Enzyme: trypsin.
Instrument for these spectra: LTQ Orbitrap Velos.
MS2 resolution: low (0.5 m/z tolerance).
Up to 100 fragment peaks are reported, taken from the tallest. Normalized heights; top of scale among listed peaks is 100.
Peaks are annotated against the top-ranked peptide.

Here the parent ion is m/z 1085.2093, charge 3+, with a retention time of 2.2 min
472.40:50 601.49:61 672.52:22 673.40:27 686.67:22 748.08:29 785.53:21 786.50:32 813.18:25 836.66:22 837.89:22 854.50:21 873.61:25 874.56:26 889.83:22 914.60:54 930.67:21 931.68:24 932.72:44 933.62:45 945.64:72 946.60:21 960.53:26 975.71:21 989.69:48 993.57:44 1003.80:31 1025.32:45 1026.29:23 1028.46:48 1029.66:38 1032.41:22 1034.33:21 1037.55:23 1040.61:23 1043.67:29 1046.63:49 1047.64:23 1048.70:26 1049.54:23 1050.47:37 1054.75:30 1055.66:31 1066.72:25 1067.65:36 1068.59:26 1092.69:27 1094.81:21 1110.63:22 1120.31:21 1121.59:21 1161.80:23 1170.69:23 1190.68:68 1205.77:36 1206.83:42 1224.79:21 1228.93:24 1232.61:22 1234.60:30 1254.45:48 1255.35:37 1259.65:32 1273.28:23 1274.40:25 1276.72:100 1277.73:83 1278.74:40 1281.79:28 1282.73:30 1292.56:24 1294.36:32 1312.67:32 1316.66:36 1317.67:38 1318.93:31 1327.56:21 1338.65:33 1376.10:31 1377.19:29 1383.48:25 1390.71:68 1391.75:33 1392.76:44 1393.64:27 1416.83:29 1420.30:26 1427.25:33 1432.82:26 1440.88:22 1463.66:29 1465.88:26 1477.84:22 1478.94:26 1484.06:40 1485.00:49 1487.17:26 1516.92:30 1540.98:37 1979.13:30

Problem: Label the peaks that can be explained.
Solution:
m/z 472.40: y4
m/z 601.49: y5 +E
m/z 672.52: y6 +A
m/z 785.53: y7 +L
m/z 945.64: y8 +C[Carbamidomethyl]
m/z 1092.69: y9 +M[Oxidation]
m/z 1205.77: y10 +L
m/z 1276.72: y11 +A
m/z 1432.82: y13 +GV
m/z 932.72: y17++
m/z 1170.69: y21++
m/z 1234.60: y22++ +Q
m/z 673.40: b7
m/z 786.50: b8 +L
m/z 914.60: b9 +Q
m/z 1043.67: b10 +E
m/z 1190.68: b11 +F
m/z 1390.71: b13 +SL
m/z 1477.84: b14 +S
m/z 1025.32: b20++
m/z 1327.56: b25++
m/z 1427.25: b27++ +EA
m/z 1484.06: b28++ +L
m/z 836.66: y15-H2O++
m/z 1161.80: y21-H2O++
m/z 1259.65: b12-H2O
m/z 946.60: y8 13C
m/z 1478.94: b14 13C

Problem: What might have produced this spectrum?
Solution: AGM[Oxidation]VQGLLQEFSLSSQEGVALM[Oxidation]C[Carbamidomethyl]LAEALLR
Certainty: 0.99

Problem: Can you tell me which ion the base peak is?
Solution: The ion at m/z 1276.72 is y11, corresponding to the last 11 residues (ALMCLAEALLR), charge 1+.

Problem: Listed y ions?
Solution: y4, y5, y6, y7, y8, y9, y10, y11, y13, y17, y21 and y22.

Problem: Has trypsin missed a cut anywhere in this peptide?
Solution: The peptide contains none.